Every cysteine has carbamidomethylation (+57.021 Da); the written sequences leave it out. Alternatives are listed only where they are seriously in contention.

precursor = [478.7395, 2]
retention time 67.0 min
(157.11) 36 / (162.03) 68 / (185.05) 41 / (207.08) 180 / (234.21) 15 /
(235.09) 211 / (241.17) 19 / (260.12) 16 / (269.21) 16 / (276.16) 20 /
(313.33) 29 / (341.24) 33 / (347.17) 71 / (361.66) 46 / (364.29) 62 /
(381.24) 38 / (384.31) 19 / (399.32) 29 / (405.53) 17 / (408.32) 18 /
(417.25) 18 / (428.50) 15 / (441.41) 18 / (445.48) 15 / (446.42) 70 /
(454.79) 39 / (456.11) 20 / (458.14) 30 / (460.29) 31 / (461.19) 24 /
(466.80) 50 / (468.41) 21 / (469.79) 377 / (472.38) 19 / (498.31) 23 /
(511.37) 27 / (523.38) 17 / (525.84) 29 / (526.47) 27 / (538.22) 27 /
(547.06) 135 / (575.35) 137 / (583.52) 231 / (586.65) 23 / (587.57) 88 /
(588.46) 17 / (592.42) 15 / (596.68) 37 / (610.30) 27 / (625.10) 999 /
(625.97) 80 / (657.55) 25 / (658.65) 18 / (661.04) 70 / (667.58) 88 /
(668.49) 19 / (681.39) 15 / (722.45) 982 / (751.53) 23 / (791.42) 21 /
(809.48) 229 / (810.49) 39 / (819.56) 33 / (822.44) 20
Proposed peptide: FSFEVAEK
Estimated confidence: confident, 99%
Modified residues: none | Molecular formula: C45H65N9O14 | Intensity explained: 46% | Backbone bonds with an ion: 5 of 7 | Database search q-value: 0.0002 | Protein match: Aspartate carbamoyltransferase catalytic subunit (pyrB, P05654) | Protein positions: 52-59 | Organism: Bacillus subtilis | Neutral mass: 955.464 Da
Peak labels:
- a2, 207.08
- b2, 235.09
- y3, 347.17
- b3-H2O, 364.29
- y4, 446.42
- precursor-H2O²⁺, 469.79
- b4, 511.37
- y5, 575.35
- b5, 610.30
- y6, 722.45
- y7-H2O, 791.42
- y7, 809.48

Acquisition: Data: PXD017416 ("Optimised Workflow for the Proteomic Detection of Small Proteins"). The biological material was derived from Bacillus subtilis subsp. subtilis str. 168. The sample: strain: 168 trp+; material: cells; extract: trypsin digest; method: LTQ Orbitrap Elite, CID. Digestion was done with trypsin. Fragmentation type: CID. MS2 resolution: low (0.5 m/z tolerance).